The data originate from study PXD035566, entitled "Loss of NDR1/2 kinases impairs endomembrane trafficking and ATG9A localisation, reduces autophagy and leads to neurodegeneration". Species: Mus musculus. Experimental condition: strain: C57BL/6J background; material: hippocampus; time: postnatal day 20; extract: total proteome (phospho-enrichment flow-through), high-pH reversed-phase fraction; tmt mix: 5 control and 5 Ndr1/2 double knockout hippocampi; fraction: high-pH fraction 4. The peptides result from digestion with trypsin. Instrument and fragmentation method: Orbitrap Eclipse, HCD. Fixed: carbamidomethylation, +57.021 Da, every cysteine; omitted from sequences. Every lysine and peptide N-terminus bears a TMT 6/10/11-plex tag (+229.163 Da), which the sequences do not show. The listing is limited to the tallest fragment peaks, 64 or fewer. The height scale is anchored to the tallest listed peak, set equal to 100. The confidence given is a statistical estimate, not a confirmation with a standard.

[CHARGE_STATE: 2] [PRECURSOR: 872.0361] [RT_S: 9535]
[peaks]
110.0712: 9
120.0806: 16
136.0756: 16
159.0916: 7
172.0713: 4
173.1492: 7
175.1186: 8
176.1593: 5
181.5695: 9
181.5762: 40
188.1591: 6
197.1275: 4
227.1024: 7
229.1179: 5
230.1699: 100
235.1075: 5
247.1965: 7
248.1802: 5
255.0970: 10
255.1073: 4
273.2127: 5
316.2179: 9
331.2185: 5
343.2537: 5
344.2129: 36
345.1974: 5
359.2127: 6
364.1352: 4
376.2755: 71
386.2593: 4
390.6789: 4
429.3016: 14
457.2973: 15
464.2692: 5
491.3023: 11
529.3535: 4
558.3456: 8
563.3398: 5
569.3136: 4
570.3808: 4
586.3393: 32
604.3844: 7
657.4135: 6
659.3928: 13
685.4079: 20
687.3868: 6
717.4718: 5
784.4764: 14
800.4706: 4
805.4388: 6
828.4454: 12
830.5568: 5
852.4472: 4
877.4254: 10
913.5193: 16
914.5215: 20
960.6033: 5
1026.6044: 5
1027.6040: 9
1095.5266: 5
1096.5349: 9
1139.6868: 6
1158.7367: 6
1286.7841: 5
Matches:
  NIEVVELLLDK 99%
Modified residues: only the fixed ones
Chemical formula: C74[13C]8H141N15[15N]2O23
Intensity explained: 53%
Cleavages seen: 10 of 10
Precursor neutral mass: 1742.058 Da
Order taken from the database: none
Identified fragments:
y1	376.2755
y2	491.3023
y3	604.3844
y4	717.4718
y5	830.5568
y9	1286.7841
b1	344.2129
b2	457.2973
b3	586.3393
b4	685.4079
b5	784.4764
b6	913.5193
b7	1026.6044
b8	1139.6868
b3-NH3	569.3136
a1	316.2179
a2	429.3016
a3	558.3456
a4	657.4135
tag ion	230.1699